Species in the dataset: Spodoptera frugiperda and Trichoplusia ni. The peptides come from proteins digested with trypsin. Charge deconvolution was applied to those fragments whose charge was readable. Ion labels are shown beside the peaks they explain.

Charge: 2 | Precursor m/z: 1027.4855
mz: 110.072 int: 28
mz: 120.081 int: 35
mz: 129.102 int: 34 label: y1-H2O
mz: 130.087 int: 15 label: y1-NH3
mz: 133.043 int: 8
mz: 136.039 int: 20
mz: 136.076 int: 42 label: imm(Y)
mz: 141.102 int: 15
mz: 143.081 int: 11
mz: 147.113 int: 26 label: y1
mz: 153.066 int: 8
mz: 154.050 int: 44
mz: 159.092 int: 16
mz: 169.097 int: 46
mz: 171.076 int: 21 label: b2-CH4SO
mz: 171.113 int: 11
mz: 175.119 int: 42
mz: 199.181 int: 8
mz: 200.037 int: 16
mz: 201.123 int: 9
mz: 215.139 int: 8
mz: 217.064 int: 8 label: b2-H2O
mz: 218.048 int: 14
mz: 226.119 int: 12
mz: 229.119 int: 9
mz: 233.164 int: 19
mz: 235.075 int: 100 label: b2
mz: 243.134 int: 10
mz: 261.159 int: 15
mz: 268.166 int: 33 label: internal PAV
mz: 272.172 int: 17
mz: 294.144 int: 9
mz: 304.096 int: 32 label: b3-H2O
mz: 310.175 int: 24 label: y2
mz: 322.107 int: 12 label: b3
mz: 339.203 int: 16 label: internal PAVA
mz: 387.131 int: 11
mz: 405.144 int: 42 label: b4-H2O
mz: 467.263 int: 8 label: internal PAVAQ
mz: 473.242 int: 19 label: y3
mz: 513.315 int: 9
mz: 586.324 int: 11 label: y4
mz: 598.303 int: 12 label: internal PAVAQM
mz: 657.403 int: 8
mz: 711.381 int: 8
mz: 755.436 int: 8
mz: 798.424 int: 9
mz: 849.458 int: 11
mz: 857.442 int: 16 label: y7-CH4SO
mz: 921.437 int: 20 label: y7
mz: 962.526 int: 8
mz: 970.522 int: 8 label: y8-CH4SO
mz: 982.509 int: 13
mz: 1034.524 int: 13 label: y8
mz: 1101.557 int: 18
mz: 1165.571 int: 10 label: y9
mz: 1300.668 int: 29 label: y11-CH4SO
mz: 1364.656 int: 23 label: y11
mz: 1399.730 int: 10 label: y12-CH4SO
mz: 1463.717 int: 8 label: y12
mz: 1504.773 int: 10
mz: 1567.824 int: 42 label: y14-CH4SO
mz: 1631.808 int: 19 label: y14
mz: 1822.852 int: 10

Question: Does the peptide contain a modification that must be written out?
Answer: Yes, it bears oxidation on M2 and oxidation on M14.

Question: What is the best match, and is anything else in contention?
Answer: SM(ox)STPAVAQMLSTM(ox)LYYK
Chance of being right: 99%

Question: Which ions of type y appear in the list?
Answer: y1, y2, y3, y4, y7, y8, y9, y11, y12 and y14.